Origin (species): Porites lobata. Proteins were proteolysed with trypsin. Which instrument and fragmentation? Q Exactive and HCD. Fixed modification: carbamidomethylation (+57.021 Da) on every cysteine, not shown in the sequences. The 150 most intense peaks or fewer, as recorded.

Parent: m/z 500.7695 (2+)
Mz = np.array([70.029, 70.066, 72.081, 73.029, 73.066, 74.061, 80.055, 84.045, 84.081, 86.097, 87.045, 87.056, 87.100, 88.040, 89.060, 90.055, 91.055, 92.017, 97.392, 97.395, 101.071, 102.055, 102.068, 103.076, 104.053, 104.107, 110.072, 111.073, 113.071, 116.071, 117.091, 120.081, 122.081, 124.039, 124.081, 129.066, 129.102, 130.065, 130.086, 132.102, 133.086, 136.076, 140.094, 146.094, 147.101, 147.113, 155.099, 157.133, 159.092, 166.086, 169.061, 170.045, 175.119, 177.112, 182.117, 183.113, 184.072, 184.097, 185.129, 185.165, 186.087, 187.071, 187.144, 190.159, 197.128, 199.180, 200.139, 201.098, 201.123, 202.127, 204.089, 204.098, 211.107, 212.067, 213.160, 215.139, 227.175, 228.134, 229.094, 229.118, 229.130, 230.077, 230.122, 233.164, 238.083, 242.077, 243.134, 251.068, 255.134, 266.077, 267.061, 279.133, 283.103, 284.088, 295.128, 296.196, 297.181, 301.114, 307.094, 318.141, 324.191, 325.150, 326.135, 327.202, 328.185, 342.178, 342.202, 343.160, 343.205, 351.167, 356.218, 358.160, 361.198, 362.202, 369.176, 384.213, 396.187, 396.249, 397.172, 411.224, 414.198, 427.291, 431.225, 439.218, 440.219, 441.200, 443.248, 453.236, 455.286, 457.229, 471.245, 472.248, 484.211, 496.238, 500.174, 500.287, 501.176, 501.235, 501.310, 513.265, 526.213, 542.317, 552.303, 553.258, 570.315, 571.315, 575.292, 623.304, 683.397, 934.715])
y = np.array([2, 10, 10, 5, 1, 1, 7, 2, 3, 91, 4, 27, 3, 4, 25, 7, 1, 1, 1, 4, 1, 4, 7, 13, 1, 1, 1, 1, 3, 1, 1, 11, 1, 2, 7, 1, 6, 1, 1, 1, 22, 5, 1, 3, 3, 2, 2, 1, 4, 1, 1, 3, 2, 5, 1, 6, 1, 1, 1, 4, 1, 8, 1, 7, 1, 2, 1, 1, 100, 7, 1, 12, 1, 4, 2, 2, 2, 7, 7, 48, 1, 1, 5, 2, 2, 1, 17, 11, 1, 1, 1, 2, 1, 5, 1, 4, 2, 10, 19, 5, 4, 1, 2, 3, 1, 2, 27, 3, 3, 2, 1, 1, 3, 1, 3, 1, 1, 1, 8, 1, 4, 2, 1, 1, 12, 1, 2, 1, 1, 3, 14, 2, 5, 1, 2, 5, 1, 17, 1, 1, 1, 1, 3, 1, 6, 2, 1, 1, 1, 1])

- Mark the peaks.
  y1 90.055 | y2 204.098 | y3 318.141 | y4 431.225 | b2 229.118 | b3 342.202 | b4 471.245 | b5 570.315 | b6 683.397 | y2-18 186.087 | y2-17 187.071 | y3-17 301.114 | y4-17 414.198 | y5-17 513.265 | b2-18 211.107 | b3-18 324.191 | b4-18 453.236 | b5-18 552.303 | a1 88.040 | a2 201.123 | a4 443.248 | a5 542.317 | int VL-28 185.165 | int LL-28 199.180 | int LN-28 200.139 | int NN-28 201.098 | int VL 213.160 | int LE-28 215.139 | int LL 227.175 | int LN 228.134 | int NN 229.094 | int LE 243.134 | int VLN 327.202 | int LNN 342.178 | int LLE 356.218 | int LLEV 455.286 | imm(V) 72.081 | imm(E-18) 84.045 | imm(L/I) 86.097 | imm(N) 87.056 | imm(E) 102.055 | imm(L/I) 13C 87.100 | a2 13C 202.127 | b2 13C 230.122 | b3 13C 343.205 | b4 13C 472.248 | b5 13C 571.315

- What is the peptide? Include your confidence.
  DLLEVLNNA (0.99)

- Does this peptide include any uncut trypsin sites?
  Zero missed sites.

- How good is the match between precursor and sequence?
  The calculated m/z is 500.7691, so the error is +0.8 ppm.

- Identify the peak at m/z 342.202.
  m/z 342.202 is assigned as b3, that is, the first 3 residues (DLL), charge 1+.